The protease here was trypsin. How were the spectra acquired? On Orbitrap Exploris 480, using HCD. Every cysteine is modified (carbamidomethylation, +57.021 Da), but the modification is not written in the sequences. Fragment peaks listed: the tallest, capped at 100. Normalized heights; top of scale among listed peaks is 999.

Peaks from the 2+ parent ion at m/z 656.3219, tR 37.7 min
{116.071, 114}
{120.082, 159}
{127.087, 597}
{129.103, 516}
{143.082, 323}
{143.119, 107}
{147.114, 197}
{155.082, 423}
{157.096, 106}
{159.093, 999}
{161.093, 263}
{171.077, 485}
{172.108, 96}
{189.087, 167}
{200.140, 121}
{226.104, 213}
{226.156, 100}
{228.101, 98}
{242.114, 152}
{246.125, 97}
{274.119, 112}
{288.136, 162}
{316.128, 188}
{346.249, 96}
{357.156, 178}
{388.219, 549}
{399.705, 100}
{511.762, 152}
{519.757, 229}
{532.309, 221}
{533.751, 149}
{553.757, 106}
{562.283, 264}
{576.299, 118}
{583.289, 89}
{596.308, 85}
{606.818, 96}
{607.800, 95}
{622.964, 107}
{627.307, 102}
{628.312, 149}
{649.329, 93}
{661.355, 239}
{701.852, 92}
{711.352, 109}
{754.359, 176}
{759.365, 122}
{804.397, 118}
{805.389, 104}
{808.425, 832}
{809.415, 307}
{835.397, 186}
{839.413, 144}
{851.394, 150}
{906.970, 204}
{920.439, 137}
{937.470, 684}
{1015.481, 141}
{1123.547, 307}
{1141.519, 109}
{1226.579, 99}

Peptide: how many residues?
A total of 11 residues.

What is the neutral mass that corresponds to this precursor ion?
1310.629 Da, i.e. (m/z − 1.00728) × 2.

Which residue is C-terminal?
K (lysine).

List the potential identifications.
- TSWEFEGEAKK (prob. 90%)

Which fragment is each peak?
mz,ion
159.093,imm(W)
808.425,y7
937.470,y8
129.103,y1-H2O
171.077,b2-H2O
1123.547,y9
562.283,y9^2
161.093,a2
661.355,y6
532.309,y5
147.114,y1
357.156,b3-H2O
189.087,b2
120.082,imm(F)
920.439,y8-NH3
200.140,int(AK)
274.119,int(SW)
553.757,y9-NH3^2
246.125,int(SW-CO)
346.249,y3

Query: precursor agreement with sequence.
Calculated m/z: 656.3144; error: +11.4 ppm.

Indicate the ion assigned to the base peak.
The peak at m/z 159.093 comes from imm(W), that is, the immonium ion of tryptophan.

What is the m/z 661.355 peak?
m/z 661.355 is due to y6, that is, the last 6 residues (EGEAKK), charge 1+.

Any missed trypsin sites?
Missed after K10; count 1.